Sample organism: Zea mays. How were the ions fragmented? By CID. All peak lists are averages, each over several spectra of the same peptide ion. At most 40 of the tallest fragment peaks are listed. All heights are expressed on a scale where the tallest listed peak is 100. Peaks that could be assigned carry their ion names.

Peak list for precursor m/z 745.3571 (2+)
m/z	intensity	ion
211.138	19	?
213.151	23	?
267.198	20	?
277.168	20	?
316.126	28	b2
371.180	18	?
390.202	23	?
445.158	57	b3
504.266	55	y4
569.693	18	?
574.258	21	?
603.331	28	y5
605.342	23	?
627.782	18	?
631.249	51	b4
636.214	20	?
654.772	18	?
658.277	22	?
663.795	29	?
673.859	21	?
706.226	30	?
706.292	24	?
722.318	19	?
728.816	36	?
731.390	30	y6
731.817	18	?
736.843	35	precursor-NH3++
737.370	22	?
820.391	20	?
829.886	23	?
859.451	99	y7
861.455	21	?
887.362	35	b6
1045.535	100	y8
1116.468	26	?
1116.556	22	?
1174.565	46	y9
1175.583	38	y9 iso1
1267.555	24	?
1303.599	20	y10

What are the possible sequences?
* WEEWQQVEVTR: very strong, 99%

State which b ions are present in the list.
b2, b3, b4 and b6.

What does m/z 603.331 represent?
The m/z 603.331 peak is y5, meaning the last 5 residues (VEVTR), charge 1+.

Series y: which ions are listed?
y4, y5, y6, y7, y8, y9 and y10.

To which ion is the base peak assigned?
m/z 1045.535 corresponds to y8, i.e. the last 8 residues (WQQVEVTR), charge 1+.